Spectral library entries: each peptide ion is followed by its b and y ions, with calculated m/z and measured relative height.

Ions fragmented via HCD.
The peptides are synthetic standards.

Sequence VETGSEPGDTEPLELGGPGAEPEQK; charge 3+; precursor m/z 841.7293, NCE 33
147.113	144	y1
229.118	161	b2
275.171	97	y2
428.214	627	y8^2+
501.267	999	y4
603.262	153	b6
630.309	143	y5
701.346	138	y6
711.367	76	y14^2+
758.368	195	y7
855.421	495	y8
912.437	301	y18^2+
912.442	301	y9
960.963	70	y19^2+
969.464	844	y10
973.411	112	b10
1082.548	252	y11
1102.453	280	b11
1211.590	89	y12
1312.590	72	b13
1421.727	106	y14

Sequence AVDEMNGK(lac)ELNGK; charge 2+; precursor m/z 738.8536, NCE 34
147.113	200	y1
171.113	656	b2
204.134	517	y2
286.140	696	b3
318.177	718	y3
415.182	378	b4
431.261	553	y4
531.766	45	y9^2+
546.223	43	b5
560.304	632	y5
660.266	30	b6
760.420	171	y6
817.441	830	y7
917.403	22	b8
931.484	999	y8
1062.525	582	y9
1191.567	207	y10
1306.594	705	y11

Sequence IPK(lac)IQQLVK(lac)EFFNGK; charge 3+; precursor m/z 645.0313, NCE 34
147.113	39	y1
204.134	196	y2
211.144	38	b2
318.177	373	y3
326.705	263	b5^2+
390.734	223	b6^2+
411.260	444	b3
447.276	60	b7^2+
465.246	361	y4
471.240	70	y7^2+
520.774	38	y8^2+
524.344	347	b4
612.314	474	y5
652.403	500	b5
741.357	496	y6
780.461	999	b6
893.545	389	b7
941.473	808	y7
992.614	225	b8
1040.541	271	y8
1153.625	39	y9
1321.773	32	b10

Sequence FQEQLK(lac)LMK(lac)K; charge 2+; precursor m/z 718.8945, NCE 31
147.113	656	y1
276.134	999	b2
347.229	451	y2
396.238	39	y5^2+
405.177	318	b3
452.780	97	y6^2+
478.269	515	y3
533.235	42	b4
581.331	6	y8^2+
591.353	406	y4
645.360	87	y9^2+
646.320	93	b5
791.470	380	y5
846.436	32	b6
904.554	437	y6
959.520	32	b7
1032.612	195	y7
1161.655	677	y8
1289.713	26	y9

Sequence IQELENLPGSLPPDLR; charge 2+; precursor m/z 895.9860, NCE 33
175.119	92	y1
242.150	170	b2
288.203	571	y2
371.193	190	b3
403.230	16	y3
476.267	7	y9^2+
484.277	33	b4
500.283	32	y4
597.336	357	y5
613.319	26	b5
710.420	40	y6
727.362	43	b6
797.452	15	y7
840.446	78	b7
854.473	42	y8
951.526	999	y9
1064.610	85	y10
1081.552	10	b10
1178.653	165	y11
1307.695	114	y12
1420.779	46	y13
1549.822	66	y14

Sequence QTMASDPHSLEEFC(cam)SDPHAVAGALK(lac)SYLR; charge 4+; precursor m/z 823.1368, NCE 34
175.119	830	y1
230.114	221	b2
288.203	67	y2
361.154	55	b3
451.266	49	y3
538.298	283	y4
634.250	78	b6
679.383	217	y12^2+
727.909	754	y13^2+
851.499	161	y6
868.362	57	b8
979.557	676	y8
1050.594	999	y9
1149.663	851	y10
1220.700	886	y11
1357.759	112	y12
1454.811	270	y13

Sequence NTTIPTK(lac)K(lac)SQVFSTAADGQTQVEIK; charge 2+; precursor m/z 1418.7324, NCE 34
147.113	139	y1
216.098	999	b2
260.197	257	y2
317.146	244	b3
488.308	178	y4
902.494	592	y8
1088.558	399	y10
1347.675	357	y13
1494.743	349	y14

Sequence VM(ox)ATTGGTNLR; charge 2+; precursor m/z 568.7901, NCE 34
175.119	247	y1
247.111	327	b2
318.148	79	b3
560.315	69	y5
617.337	361	y6
718.384	383	y7
819.432	398	y8
890.469	999	y9

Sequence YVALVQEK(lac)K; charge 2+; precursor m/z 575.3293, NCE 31
147.113	224	y1
263.139	597	b2
302.669	3	y4^2+
334.176	418	b3
347.229	272	y2
352.203	33	y5^2+
408.745	8	y6^2+
447.260	115	b4
476.271	129	y3
546.329	5	b5
604.330	226	y4
703.398	431	y5
816.483	250	y6
887.520	999	y7
986.588	72	y8
1003.546	4	b8

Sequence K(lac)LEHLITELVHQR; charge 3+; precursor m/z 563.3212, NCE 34
175.119	310	y1
220.622	323	y3^2+
270.156	173	y4^2+
290.658	51	b4^2+
303.178	252	y2
314.207	92	b2
326.698	116	y5^2+
347.200	106	b5^2+
391.219	31	y6^2+
403.742	37	b6^2+
440.236	999	y3
441.743	108	y7^2+
443.250	129	b3
454.266	77	b7^2+
498.285	33	y8^2+
518.787	79	b8^2+
539.305	763	y4
554.827	42	y9^2+
575.329	16	b9^2+
580.309	390	b4
623.357	120	y10^2+
652.389	448	y5
687.878	93	y11^2+
693.393	518	b5
744.420	39	y12^2+
781.432	336	y6
806.477	293	b6
882.479	699	y7
907.525	113	b7
995.563	328	y8
1036.567	352	b8
1108.647	167	y9
1149.651	180	b9
1248.720	51	b10